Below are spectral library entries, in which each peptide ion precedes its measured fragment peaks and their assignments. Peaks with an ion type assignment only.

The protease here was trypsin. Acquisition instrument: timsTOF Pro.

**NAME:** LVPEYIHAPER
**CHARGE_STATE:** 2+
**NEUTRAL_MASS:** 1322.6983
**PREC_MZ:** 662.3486
  390.162 = 22% int(PEY)
  401.211 = 14% y3
  443.231 = 6% y7^2
  472.247 = 16% y4
  507.753 = 6% y8^2
  547.263 = 6% y9-H2O^2
  556.273 = 100% y9^2
  605.807 = 11% y10^2
  609.303 = 30% y5
  711.342 = 7% int(PEYIHA)
  722.390 = 5% y6
  885.451 = 27% y7
  1111.541 = 59% y9
Reliability: 99%

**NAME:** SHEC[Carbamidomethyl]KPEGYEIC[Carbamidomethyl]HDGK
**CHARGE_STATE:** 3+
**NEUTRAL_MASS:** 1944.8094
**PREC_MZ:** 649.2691
  308.624 = 22% y5^2
  319.155 = 27% y3
  354.138 = 55% b3
  370.156 = 25% b6^2
  413.122 = 20% int(C[Carbamidomethyl]HD)
  434.682 = 49% b7^2
  463.191 = 28% b8^2
  514.160 = 25% b4
  530.727 = 23% y9-H2O^2
  531.222 = 38% y9-NH3^2
  544.713 = 21% b9^2
  576.222 = 27% int(PEGYE)
  595.253 = 19% y10-H2O^2
  609.245 = 36% b10^2
  609.748 = 37% b10^2 isotope
  616.245 = 58% y5
  642.257 = 76% b5
  643.591 = 62% precursor-NH3^3
  644.264 = 35% y11-NH3^2
  729.323 = 67% y6
  850.340 = 23% b7-H2O
  858.366 = 89% y7
  861.359 = 100% y14^2
  871.842 = 24% b14^2
  1078.462 = 46% y9
  1217.471 = 57% b10
  1304.525 = 27% y11
Reliability: 99%

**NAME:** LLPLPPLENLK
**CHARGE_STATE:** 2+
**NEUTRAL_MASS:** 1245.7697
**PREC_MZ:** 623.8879
  324.223 = 3% b3
  340.184 = 2% int(PLE)
  374.241 = 5% y3
  405.737 = 42% y7^2
  437.234 = 7% int(PPLE)
  454.222 = 7% int(PLEN)
  503.277 = 2% y4
  510.802 = 10% y9^2
  567.344 = 5% y10^2
  664.358 = 2% int(PPLENL)
  713.410 = 22% y6
  792.464 = 3% y7-H2O
  810.463 = 100% y7
  923.556 = 2% y8
  1020.602 = 11% y9
Reliability: 99%

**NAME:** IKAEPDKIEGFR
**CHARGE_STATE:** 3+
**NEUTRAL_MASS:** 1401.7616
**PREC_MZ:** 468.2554
  379.204 = 30% y3
  391.717 = 20% b7^2
  454.263 = 17% int(PDKI)
  481.254 = 15% y8^2
  508.244 = 70% y4
  621.328 = 61% y5
  749.421 = 57% y6
  864.452 = 35% y7
  961.503 = 100% y8
Reliability: 99%